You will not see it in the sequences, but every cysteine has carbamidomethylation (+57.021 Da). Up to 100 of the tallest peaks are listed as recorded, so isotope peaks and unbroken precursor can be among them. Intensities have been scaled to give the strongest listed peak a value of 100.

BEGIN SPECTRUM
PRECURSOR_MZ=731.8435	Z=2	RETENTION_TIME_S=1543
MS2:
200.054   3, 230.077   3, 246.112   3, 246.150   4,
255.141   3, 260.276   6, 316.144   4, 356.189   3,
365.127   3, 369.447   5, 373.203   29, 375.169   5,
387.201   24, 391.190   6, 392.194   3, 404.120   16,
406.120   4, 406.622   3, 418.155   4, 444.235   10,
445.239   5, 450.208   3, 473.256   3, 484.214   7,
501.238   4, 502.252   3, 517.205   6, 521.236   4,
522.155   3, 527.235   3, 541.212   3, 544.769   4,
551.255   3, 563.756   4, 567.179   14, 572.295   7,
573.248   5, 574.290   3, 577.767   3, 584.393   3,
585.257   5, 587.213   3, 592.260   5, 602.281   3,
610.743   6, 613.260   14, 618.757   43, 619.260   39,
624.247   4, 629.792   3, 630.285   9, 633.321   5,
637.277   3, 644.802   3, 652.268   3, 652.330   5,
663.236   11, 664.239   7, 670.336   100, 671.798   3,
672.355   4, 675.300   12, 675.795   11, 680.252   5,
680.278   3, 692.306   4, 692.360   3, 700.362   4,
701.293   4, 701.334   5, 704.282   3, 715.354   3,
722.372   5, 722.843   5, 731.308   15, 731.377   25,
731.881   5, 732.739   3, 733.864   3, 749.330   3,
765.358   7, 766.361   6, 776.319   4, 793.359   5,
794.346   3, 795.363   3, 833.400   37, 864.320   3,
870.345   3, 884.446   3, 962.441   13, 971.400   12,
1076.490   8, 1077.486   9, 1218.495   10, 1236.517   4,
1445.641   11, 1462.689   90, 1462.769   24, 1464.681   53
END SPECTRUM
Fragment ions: 373.203: y3 | 444.235: y4 | 670.336: y6 | 833.400: y7 | 962.441: y8 | 1076.490: y9 | 1236.517: y10 | 618.757: y10++ | 675.300: y11++ | 387.201: b3 | 501.238: b4 | 630.285: b5 | 793.359: b6 | 652.330: y6-H2O | 1218.495: y10-H2O | 484.214: b4-NH3 | 613.260: b5-NH3 | 776.319: b6-NH3 | 765.358: a6 | 722.843: precursor-H2O++ | 404.120: int. CNE | 517.205: int. LCNE | 567.179: int. CNEY | 445.239: y4 M+1 | 619.260: y10++ M+1 | 766.361: a6 M+1 | 1077.486: y9 M+1
Interpretation: LLCNEYPEAPEK
How sure: 99%
Lower-ranked matches: none
Modifications: only the fixed ones; Mass error: -5.8 ppm; Matched intensity: 47%; Backbone bonds with an ion: 8 of 11; Order not fixed by the main ion series: P7-E8, P10-K12

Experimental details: Proteolysis was carried out with trypsin.